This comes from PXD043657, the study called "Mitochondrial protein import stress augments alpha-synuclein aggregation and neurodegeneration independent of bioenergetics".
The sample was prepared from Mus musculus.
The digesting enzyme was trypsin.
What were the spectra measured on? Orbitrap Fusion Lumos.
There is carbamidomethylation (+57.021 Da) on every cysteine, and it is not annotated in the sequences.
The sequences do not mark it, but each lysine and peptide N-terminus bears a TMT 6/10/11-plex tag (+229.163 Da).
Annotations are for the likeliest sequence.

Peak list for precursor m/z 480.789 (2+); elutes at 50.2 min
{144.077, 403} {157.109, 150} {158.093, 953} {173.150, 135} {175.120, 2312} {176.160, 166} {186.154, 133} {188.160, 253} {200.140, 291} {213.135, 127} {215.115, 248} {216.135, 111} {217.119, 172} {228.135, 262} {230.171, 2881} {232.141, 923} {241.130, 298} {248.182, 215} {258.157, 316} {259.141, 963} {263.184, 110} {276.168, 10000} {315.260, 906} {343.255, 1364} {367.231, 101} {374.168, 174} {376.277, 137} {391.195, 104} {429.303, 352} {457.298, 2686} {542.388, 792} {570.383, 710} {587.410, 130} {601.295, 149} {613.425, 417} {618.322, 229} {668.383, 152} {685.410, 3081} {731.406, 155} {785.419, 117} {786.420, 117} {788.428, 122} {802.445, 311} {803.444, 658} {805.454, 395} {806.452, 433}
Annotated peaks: y1 +R at 175.120, y2 +T at 276.168, y3 +D at 391.195, y6 +GGL at 618.322, b1 +L at 343.255, b3 +GG at 457.298, b4 +L at 570.383, b5 +D at 685.410, y1-H2O at 157.109, y1-NH3 at 158.093, y2-H2O at 258.157, y2-NH3 at 259.141, y3-NH3 at 374.168, y6-NH3 at 601.295, a1 at 315.260, a3 at 429.303, a4 at 542.388, int(GGL) at 228.135, intact tag at 230.171
Call: LGGLDTR (0.95)
PTMs: only the fixed ones | Molecular formula: C38[13C]4H74N11[15N]O13 | Matched intensity: 81% | Organism: Mus musculus | Order not fixed by the main ion series: none